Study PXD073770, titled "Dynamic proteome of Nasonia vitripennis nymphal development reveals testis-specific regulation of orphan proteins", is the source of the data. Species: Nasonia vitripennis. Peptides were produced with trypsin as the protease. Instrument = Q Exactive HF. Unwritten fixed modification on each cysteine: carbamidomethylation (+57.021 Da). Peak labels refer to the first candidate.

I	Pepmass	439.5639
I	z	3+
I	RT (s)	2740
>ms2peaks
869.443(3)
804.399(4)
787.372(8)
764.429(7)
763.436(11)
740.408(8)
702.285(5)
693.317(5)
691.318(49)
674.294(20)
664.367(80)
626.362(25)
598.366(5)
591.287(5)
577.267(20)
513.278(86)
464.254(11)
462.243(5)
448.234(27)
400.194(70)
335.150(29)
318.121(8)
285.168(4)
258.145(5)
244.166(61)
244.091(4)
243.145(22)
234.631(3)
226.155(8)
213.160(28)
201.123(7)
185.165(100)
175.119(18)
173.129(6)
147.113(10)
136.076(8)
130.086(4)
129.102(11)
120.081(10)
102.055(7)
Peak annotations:
| m/z | ion |
|---|---|
| 175.119 | y1 +R |
| 335.150 | y2 +C |
| 448.234 | y3 +L |
| 691.318 | y5 +NE |
| 804.399 | y6 +L |
| 285.168 | b2 +RQ |
| 400.194 | b3 +D |
| 513.278 | b4 +I |
| 626.362 | b5 +L |
| 740.408 | b6 +N |
| 869.443 | b7 +E |
| 318.121 | y2-NH3 |
| 674.294 | y5-NH3 |
| 787.372 | y6-NH3 |
| 598.366 | a5 |
| 244.091 | int QD |
| 102.055 | imm(E) |
Best candidate: RQDILNELCR
Probability correct: 0.99
Modifications: only the fixed ones
Calculated monoisotopic mass: 1315.6667 Da
Error: +2.4 ppm
Explained intensity: 47%
Cleavages seen: 8 of 9
Protein: Eukaryotic translation initiation factor 3 subunit E (A0A7M7G5Q9)
Location: 75-84
Species: Nasonia vitripennis
Neutral mass: 1315.670 Da
Order not shown by the fragments: R1-Q2